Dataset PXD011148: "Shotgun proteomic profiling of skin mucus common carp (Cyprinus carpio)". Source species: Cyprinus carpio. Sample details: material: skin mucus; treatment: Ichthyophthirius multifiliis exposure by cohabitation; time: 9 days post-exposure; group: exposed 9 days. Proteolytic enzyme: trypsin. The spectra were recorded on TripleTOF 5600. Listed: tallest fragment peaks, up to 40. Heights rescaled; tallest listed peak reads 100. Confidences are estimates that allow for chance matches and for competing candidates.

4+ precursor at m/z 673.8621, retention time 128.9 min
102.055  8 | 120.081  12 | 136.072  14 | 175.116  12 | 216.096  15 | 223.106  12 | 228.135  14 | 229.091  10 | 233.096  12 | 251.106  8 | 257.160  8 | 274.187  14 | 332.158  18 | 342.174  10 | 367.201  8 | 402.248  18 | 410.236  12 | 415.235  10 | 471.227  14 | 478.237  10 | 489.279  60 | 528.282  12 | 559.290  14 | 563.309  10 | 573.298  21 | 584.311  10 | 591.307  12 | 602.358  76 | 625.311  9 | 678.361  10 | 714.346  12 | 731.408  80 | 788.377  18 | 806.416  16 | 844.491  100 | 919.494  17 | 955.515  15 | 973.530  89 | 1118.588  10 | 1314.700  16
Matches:
1) YSVQLSQLQAFINNLELELSQVR | 0.99
Elemental formula: C120H194N32O38 | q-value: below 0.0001 | Protein: IF rod domain-containing protein (LOC109047310, A0A8C2BDE3) | Species: Cyprinus carpio | Precursor neutral mass: 2691.419 Da | Order not fixed by the main ion series: Y1-S2, V3-Q4, S6-Q7, Q9-A10, F11-I12, N13-L15
Interpreted peaks: 175.12 = y1 | 274.19 = y2 | 402.25 = y3 | 489.28 = y4 | 602.36 = y5 | 731.41 = y6 | 844.49 = y7 | 973.53 = y8 | 1314.70 = y11 | 251.11 = b2 | 478.24 = b4 | 591.31 = b5 | 806.42 = b7 | 919.49 = b8 | 1118.59 = b10 | 257.16 = y2-NH3 | 955.52 = y8-H2O | 233.10 = b2-H2O | 332.16 = b3-H2O | 573.30 = b5-H2O | 223.11 = a2 | 228.14 = internal VQ | 102.06 = E immonium | 120.08 = F immonium